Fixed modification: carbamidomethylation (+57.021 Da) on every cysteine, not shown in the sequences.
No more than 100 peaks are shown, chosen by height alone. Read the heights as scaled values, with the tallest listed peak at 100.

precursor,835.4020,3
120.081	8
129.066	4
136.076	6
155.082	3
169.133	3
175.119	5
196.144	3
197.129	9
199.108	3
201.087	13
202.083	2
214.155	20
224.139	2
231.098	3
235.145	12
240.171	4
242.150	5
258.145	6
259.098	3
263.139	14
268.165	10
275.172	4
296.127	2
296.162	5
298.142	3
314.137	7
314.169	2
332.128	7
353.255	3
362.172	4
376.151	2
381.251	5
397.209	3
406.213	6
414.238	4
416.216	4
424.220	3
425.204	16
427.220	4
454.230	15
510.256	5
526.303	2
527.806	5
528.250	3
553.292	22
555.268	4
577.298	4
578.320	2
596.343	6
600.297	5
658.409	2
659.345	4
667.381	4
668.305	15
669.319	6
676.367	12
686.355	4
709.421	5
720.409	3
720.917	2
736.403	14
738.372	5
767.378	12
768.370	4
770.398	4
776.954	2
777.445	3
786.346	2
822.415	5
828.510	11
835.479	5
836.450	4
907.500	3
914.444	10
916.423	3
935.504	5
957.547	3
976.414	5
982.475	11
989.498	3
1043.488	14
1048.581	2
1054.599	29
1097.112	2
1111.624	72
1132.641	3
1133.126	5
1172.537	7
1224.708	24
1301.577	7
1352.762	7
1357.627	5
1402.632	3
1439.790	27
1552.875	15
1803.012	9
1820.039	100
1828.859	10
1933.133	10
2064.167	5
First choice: VYVSNLPTDLTEEEFVDFMQK - 99%
PTMs: none
Elemental formula: C113H170N24O38S
Error: +0.5 ppm
Share of listed intensity explained: 18%
Cleavages seen: 12 of 20
Protein: 17S U2 SnRNP complex component HTATSF1 (LOC113492464, A0A7E5VBV9)
Order not fixed by the main ion series: V1-Y2, V3-L6, P7-D9, D17-F18, Q20-K21
Annotated peaks: 120.081 imm(F), 136.076 imm(Y), 235.145 a2, 258.145 y2-NH3, 263.139 b2, 275.172 y2, 406.213 y3, 659.345 b6-NH3, 668.305 y5, 676.367 b6, 767.378 y6, 914.444 y7, 989.498 b9, 1043.488 y8, 1172.537 y9, 1301.577 y10, 1402.632 y11, 1828.859 y15

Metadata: Species in the dataset: Spodoptera frugiperda and Trichoplusia ni. Sample conditions: strain: High Five; material: cells; extract: tryptic peptides, high pH reversed-phase prefractionated; method: MaxQuant Andromeda peak list, HCD FTMS. Proteolysis: trypsin. Processing: isotope clusters collapsed and converted to charge 1; other peaks left as measured.